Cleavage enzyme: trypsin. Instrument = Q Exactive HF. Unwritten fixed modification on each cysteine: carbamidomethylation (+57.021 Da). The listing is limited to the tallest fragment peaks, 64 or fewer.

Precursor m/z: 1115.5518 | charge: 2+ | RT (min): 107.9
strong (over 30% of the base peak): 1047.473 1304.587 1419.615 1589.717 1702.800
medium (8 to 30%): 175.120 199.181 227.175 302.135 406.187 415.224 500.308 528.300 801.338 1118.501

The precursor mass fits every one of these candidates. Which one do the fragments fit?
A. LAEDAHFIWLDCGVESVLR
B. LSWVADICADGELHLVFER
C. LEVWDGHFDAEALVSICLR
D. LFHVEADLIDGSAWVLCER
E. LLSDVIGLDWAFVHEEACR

E. Number of matched b and y ions: 1 for A, 1 for B, 2 for C, 1 for D and 11 for E.

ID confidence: 99%
Ions assigned:
* 175.120 = y1+
* 406.187 = y3+
* 801.338 = y6+
* 1047.473 = y8+
* 1118.501 = y9+
* 1304.587 = y10+
* 1419.615 = y11+
* 1589.717 = y13+
* 1702.800 = y14+
* 227.175 = b2+
* 528.300 = b5+
* 199.181 = a2+
* 500.308 = a5+
* 302.135 = internal SDV